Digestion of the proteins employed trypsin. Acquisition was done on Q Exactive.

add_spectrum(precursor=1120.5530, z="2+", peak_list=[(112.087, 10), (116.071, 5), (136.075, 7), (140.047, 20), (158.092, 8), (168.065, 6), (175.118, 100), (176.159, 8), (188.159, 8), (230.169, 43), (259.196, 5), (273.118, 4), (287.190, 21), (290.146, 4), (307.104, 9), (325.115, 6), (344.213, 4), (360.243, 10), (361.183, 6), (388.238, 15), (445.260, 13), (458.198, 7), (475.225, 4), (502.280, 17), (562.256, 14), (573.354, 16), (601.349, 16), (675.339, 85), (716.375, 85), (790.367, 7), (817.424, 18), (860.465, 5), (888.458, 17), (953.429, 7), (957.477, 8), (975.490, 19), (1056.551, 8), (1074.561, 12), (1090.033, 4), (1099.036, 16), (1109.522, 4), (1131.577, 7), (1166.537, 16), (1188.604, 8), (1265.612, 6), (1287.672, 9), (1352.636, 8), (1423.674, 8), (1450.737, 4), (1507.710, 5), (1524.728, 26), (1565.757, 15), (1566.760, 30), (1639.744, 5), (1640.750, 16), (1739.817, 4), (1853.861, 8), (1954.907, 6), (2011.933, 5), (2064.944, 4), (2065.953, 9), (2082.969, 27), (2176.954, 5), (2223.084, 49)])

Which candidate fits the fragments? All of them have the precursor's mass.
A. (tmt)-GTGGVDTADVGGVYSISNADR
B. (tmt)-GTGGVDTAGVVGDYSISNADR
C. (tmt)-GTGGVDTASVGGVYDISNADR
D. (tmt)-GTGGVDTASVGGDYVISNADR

(tmt)-GTGGVDTASVGGVYDISNADR, listed as C. Matching b and y ions: 20 for A, 20 for B, 30 for C and 27 for D.

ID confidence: 0.99
Identified fragments: y1 175.118, b6 716.375, y6 675.339, whole tag 230.169, y15 1524.728, b1 287.190, b9 975.490, b7 817.424, b8 888.458, b4 502.280, a5 573.354, b5 601.349, y11 1166.537, b2 388.238, b15 1565.757, y5 562.256, b3 445.260, b10 1074.561, immonium R-NH3 112.087, a2 360.243, b13 1287.672, b9-H2O 957.477, y13 1352.636, y1-NH3 158.092, b12 1188.604, b10-H2O 1056.551, y14 1423.674, y7 790.367, y4-NH3 458.198, b11 1131.577, y8 953.429, immonium Y 136.075, y12 1265.612, y3 361.183, a1 259.196, a8 860.465, y16 1639.744, y15-NH3 1507.710, y2-NH3 273.118, y10 1109.522, y4 475.225, y2 290.146, b14 1450.737